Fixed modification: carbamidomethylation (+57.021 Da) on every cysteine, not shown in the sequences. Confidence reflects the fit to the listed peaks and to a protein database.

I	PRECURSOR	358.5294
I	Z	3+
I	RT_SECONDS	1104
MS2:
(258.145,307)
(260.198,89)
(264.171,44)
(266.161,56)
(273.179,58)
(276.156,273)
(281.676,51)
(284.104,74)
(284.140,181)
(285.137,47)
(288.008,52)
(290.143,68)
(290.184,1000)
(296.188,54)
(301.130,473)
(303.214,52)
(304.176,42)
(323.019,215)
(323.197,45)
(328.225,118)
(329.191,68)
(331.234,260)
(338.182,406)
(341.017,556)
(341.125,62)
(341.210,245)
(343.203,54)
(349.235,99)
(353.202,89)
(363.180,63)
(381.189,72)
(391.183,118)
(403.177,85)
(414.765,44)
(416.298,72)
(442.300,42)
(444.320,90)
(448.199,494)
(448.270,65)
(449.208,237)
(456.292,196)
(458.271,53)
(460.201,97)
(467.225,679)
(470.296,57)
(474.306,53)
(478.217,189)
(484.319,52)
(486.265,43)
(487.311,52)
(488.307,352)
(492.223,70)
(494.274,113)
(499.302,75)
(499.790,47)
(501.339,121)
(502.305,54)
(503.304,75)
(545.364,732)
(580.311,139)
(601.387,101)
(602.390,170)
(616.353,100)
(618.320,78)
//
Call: HKDLLEYR
Confidence: near certain
PTMs: none | Molecular formula: C48H76N14O14 | Calculated monoisotopic mass: 1072.5665 Da | Precursor mass error: -0.2 ppm | Bond coverage: 5 of 7 | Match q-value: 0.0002 | Protein match: Succinate--CoA ligase [ADP-forming] subunit beta (sucC, Q1D6I9) | Residues: 226-233 | Organism: Myxococcus xanthus | Order not shown by the fragments: H1-K2, Y7-R8
Peak annotations:
y3	467.225
y2	338.182
y3-H2O	449.208
y4	580.311
b4	494.274
b3	381.189
b3-H2O	363.180
b2	266.161
b5^2	304.176

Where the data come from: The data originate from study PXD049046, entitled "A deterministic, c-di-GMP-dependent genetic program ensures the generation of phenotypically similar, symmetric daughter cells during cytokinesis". The material is from Myxococcus xanthus. Sample details: material: cells; treatment: biotin 100 µM and cephalexin 35 µg/ml; time: 4 h; medium: 1% CTT liquid medium; extract: streptavidin enrichment of biotinylated proteins, on-bead tryptic digest. The proteins underwent trypsin digestion. Recorded with HCD fragmentation (instrument: Orbitrap Exploris 480).